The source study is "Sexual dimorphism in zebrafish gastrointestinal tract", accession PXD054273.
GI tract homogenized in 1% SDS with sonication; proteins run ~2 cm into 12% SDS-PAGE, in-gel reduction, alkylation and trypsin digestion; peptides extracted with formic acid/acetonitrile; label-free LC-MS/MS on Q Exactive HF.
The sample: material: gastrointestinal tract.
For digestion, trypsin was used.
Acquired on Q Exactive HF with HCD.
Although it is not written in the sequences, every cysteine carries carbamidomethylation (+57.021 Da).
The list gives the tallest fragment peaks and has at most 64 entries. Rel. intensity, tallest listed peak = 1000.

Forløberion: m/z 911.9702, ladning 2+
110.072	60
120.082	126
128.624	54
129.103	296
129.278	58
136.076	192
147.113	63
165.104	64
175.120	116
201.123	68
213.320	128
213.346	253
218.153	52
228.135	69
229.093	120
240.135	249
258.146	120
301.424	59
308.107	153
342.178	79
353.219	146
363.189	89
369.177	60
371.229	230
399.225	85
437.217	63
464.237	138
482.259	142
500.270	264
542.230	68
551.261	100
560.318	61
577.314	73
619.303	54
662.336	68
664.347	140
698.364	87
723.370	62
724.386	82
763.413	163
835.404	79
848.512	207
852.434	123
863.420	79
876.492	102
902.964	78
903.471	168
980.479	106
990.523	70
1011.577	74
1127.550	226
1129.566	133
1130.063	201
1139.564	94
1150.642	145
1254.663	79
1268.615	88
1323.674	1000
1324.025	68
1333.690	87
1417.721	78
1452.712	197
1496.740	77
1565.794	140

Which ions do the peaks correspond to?
175.120 = y1 +R, 560.318 = y5, 723.370 = y6 +Y, 852.434 = y7 +E, 980.479 = y8 +Q, 1127.550 = y9 +F, 1323.674 = y11 +PV, 662.336 = y11 2+, 1452.712 = y12 +E, 1565.794 = y13 +L, 258.146 = b2 +EK, 371.229 = b3 +L, 500.270 = b4 +E, 835.404 = y7-NH3, 240.135 = b2-H2O, 353.219 = b3-H2O, 482.259 = b4-H2O, 902.964 = prec-H2O 2+, 903.471 = prec-NH3 2+, 228.135 = int(LN), 120.082 = imm. F, 136.076 = imm. Y

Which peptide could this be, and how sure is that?
1. EKLEPVFQEYSALNR 99%